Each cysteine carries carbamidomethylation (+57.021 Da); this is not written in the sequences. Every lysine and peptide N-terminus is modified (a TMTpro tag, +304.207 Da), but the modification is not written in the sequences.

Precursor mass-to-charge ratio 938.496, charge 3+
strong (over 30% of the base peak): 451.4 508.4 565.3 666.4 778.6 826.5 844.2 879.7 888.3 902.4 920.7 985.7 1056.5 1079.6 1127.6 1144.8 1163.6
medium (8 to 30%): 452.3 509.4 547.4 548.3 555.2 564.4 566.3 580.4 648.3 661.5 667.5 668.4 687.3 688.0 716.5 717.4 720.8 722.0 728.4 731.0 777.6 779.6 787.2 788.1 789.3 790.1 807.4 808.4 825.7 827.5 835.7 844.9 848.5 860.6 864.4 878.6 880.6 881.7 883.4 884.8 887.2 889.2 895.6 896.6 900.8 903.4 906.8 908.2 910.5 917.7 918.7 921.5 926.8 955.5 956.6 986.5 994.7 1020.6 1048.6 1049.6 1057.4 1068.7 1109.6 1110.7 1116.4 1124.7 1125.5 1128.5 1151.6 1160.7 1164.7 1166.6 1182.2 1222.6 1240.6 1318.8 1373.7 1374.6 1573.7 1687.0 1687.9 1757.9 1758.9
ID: EDVETGLDPLSLLATECTGGK, probability 99%
Mods: only the fixed ones
Molecular formula: C108[13C]14H203N25[15N]4O43S
Intensity explained: 56%
Taxon: Homo sapiens
Neutral mass: 2812.466 Da
Stretches of unproven order: E1-V3, E4-T5, G6-L7
Peak assignments: 451.4 (y1), 452.3 (y1 13C), 508.4 (y2), 509.4 (y2 13C), 547.4 (y3-H2O), 548.3 (y3-NH3), 564.4 (y8++), 565.3 (y3), 566.3 (y3 13C), 648.3 (b3), 666.4 (y4), 667.5 (y4 13C), 731.0 (b11++), 777.6 (y12++), 778.6 (b12-H2O++), 826.5 (y5), 827.5 (y5 13C), 844.2 (b13++), 878.6 (b5), 879.7 (b14++), 955.5 (y6), 956.6 (y6 13C), 985.7 (b16-H2O++), 994.7 (b16++), 1020.6 (a7), 1048.6 (b7), 1049.6 (b7 13C), 1056.5 (y7), 1057.4 (y7 13C), 1127.6 (y8), 1128.5 (y8 13C), 1144.8 (b19-H2O++), 1163.6 (b8), 1164.7 (b8 13C), 1222.6 (y9-H2O), 1240.6 (y9), 1373.7 (b10), 1374.6 (b10 13C), 1687.0 (b13), 1687.9 (b13 13C), 1757.9 (b14), 1758.9 (b14 13C)

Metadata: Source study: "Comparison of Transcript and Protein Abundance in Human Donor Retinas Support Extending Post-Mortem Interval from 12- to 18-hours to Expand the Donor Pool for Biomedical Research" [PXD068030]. The sample derives from Homo sapiens. Sample details: material: retina (macular punch inferior to fovea); mixed in multiplex: post-mortem interval 12 h and 18 h, 7 donors; fraction: high pH fraction 24% acetonitrile. The protein sample was treated with trypsin for digestion. How were the spectra acquired? On Orbitrap Eclipse, using CID. Low-resolution MS/MS; allow 0.5 m/z on fragment masses.